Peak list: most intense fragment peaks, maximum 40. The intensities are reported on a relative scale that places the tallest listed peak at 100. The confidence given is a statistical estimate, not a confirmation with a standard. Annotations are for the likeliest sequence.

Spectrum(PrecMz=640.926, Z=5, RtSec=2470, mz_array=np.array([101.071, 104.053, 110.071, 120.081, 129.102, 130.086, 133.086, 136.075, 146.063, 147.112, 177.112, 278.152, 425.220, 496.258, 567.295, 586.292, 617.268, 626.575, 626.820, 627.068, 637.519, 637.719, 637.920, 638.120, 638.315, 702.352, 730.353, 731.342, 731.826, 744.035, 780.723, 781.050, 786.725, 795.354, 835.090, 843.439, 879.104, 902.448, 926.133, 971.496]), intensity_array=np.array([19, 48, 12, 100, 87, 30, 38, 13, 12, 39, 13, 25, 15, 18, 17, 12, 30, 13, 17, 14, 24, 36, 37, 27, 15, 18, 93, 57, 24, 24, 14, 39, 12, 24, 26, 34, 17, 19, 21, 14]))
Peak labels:
  147.112 y1
  278.152 y2
  425.220 y3
  496.258 y4
  567.295 y5
  795.354 y13++
  744.035 y19+++
  786.725 y20+++
  617.268 b5
  730.353 b6
  843.439 b7
  971.496 b8
  835.090 b21+++
  902.448 b23+++
  926.133 b24+++
  129.102 y1-H2O
  130.086 y1-NH3
  146.063 a1
  637.519 p-NH3^5
  101.071 immonium Q
  104.053 immonium M
  120.081 immonium F
  136.075 immonium Y
  637.719 p-NH3^5 13C
  637.920 p-NH3^5 13C2
  638.120 p-NH3^5 13C3
ID: (ac)-MERASLIQKAKLAEQAERYEDMAAFMK, high
Formula: C138H226N38O43S3
Cleavages seen: 11 of 26
Protein match: 14-3-3 protein sigma (SFN, P31947)
Residues: 1-27
Neutral mass: 3199.594 Da

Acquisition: The sample was prepared from Homo sapiens. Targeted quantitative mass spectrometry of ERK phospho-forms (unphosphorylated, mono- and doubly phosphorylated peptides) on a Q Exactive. Proteins were subjected to digestion with trypsin. Peptide fragmentation: HCD.